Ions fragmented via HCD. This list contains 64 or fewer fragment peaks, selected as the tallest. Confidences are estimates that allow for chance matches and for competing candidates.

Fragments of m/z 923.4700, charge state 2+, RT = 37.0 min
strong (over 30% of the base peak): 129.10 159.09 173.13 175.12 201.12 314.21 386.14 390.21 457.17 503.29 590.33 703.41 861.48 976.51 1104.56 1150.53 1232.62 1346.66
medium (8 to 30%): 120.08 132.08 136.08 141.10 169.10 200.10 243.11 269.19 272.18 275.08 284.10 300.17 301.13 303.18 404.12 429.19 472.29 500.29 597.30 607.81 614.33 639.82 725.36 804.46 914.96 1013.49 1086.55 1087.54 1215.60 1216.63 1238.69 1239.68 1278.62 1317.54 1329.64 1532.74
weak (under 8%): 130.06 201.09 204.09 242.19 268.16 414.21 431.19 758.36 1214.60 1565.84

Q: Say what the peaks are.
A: y1 = 175.12, y2 = 303.18, y3 = 390.21, y4 = 503.29, y5 = 590.33, y6 = 703.41, y7 = 804.46, y8 = 861.48, y9 = 976.51, y10 = 1104.56, y11 = 1232.62, y12 = 1346.66, y13 = 1532.74, b2 = 201.12, b3 = 314.21, b4 = 500.29, b5 = 614.33, y10-H2O = 1086.55, y10-NH3 = 1087.54, y11-H2O = 1214.60, y11-NH3 = 1215.60, y11-H2O 2+ = 607.81, y12-NH3 = 1329.64, y13-NH3 2+ = 758.36, b5-NH3 = 597.30, b6-NH3 = 725.36, a2 = 173.13, a4 = 472.29, p-NH3 2+ = 914.96, int(NQ) = 243.11, int(LW-CO) = 272.18, int(LW) = 300.17, int(WN) = 301.13, int(LWN) = 414.21, int(WNQ) = 429.19, imm(W) = 159.09

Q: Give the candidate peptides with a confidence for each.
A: SLLWNQQDGTLSLSQR, probability 0.90

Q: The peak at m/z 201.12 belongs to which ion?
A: Ion: b2. m/z: 201.12. Corresponds to the first 2 residues (SL), charge 1+.

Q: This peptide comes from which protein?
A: ER membrane protein complex subunit 10 (EMC10, Q5UCC4), residues 73 to 88.

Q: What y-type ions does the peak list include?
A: y1, y2, y3, y4, y5, y6, y7, y8, y9, y10, y11, y12 and y13.